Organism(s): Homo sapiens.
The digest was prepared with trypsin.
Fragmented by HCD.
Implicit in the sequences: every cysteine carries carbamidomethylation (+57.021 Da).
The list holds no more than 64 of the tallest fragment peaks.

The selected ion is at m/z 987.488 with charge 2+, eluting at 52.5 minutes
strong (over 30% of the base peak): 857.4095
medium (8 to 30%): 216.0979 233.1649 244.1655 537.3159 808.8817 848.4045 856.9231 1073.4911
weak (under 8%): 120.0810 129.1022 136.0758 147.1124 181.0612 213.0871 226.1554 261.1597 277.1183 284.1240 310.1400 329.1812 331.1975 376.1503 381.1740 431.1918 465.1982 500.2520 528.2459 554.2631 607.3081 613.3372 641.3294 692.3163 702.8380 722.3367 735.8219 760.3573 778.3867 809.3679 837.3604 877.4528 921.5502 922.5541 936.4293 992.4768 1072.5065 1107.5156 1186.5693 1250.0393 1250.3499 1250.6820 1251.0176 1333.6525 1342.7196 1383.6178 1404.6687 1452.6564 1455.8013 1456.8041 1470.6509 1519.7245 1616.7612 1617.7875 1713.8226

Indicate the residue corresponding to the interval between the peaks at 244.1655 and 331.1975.
The match is serine (S): gap 87.0320, residue mass 87.0320.

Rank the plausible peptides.
FLPPDAFIHVDDFQ(deam)SPK
Probability: 0.99

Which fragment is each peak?
ion	m/z
y(15)++	857.4095
y(2)	244.1655
y(9)	1073.4911
y(14)++	808.8817
a(2)	233.1649
y(15)-H2O++	848.4045
imm(F)	120.0810
y(3)	331.1975
y(9)-H2O++	528.2459
b(6)	641.3294
y(8)	936.4293
b(2)	261.1597
y(5)	607.3081
y(10)	1186.5693
y(14)	1616.7612
internal PPD	310.1400
internal PD	213.0871
internal PPDA	381.1740
y(6)	722.3367
y(11)	1333.6525
y(7)	837.3604
a(6)	613.3372
y(1)-H2O	129.1022
y(15)	1713.8226
y(2)-H2O	226.1554
y(13)++	760.3573
y(12)	1404.6687
y(12)++	702.8380
internal PDA	284.1240
y(1)	147.1124
internal FQ(deam)	277.1183
internal PDAF	431.1918

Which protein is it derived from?
3-galactosyl-N-acetylglucosaminide 4-alpha-L-fucosyltransferase FUT3 (FUT3, P21217), residues 284 to 300; it is shared, with other genes numbering 2.